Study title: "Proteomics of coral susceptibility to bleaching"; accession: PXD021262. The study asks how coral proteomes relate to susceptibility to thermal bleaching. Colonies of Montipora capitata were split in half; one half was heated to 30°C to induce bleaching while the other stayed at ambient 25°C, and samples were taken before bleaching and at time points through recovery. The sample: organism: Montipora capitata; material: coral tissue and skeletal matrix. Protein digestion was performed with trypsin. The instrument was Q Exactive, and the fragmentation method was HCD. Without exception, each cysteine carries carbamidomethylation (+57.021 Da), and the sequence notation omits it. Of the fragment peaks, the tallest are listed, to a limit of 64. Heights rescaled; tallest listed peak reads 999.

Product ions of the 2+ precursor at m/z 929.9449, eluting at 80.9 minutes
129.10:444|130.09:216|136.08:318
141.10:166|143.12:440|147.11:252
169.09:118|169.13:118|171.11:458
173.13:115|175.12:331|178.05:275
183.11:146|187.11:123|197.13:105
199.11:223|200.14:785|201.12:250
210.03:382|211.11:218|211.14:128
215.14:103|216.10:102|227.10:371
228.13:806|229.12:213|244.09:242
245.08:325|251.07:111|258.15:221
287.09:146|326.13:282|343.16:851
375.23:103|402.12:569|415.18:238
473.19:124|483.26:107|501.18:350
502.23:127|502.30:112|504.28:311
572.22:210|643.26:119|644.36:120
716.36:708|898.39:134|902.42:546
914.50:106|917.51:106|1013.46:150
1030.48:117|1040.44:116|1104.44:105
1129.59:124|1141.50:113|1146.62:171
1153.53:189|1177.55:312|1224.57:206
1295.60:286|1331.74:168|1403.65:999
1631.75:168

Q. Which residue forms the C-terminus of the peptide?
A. R, that is, arginine.

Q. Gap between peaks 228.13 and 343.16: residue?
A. Spacing 115.03 -> aspartate (D), residue mass 115.03.

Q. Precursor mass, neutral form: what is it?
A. From (m/z − 1.00728) × 2 we get 1857.875 Da.

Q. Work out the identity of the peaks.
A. {"y1": 175.12, "y3": 375.23, "y4": 504.28, "y6": 716.36, "y8": 902.42, "y9": 1030.48, "y10": 1177.55, "y12": 1403.65, "y14": 1631.75, "b2": 228.13, "b3": 343.16, "y9-NH3": 1013.46, "b2-NH3": 211.11, "b3-NH3": 326.13, "a2": 200.14, "int(IS-CO)": 173.13, "int(IS-H2O)": 183.11, "int(PE-CO)": 199.11, "int(IS)": 201.12, "int(LP)": 211.14, "int(PE)": 227.10, "int(LD)": 229.12, "int(DE)": 245.08, "int(PEFQ)": 502.23}

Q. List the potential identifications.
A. NLDLPEFQGEPDEISR - near certain

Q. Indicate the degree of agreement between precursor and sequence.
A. Theoretical m/z = 929.9445, thus error = +0.4 ppm.

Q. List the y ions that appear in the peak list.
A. y1, y3, y4, y6, y8, y9, y10, y12 and y14.

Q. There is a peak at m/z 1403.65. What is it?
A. m/z 1403.65 represents y12, namely the last 12 residues (PEFQGEPDEISR), charge 1+.